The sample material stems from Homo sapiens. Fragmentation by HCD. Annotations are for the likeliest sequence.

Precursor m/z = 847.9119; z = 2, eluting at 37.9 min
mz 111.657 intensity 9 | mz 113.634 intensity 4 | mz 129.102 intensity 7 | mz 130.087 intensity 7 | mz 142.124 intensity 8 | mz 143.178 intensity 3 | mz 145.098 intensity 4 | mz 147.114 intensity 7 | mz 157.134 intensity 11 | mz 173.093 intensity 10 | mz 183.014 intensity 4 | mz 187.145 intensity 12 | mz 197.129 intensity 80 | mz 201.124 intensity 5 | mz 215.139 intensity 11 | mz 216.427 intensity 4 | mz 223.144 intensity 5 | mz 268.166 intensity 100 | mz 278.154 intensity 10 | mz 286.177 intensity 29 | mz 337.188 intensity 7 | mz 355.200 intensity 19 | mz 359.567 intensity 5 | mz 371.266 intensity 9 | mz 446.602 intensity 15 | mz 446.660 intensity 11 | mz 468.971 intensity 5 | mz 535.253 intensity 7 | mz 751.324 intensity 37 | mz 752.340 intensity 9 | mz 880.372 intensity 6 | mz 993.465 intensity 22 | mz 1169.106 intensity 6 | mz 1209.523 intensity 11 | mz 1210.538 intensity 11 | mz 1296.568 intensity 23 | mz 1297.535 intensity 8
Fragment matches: 147.114 (y1), 278.154 (y2), 535.253 (y4), 751.324 (y6), 880.372 (y7), 993.465 (y8), 1209.523 (y10), 1296.568 (y11), 215.139 (b2), 286.177 (b3), 129.102 (y1-H2O), 130.087 (y1-NH3), 197.129 (b2-H2O), 268.166 (b3-H2O), 187.145 (a2), 145.098 (int. TA-CO), 173.093 (int. TA), 201.124 (int. LS)
ID: ITALSSEIESEQEMK, confident, 99%
Modified residues: none | Molecular formula: C70H119N17O29S | Calculated mass: 1693.8080 Da | Error: +0.7 ppm | Matched intensity: 72% | Bonds covered: 10 of 14 | Protein match: Butyrophilin subfamily 3 member A2 (BTN3A2, P78410) | Protein positions: 277-291 | Order not fixed by the main ion series: I1-T2, S6-E7, S10-E11, Q12-E13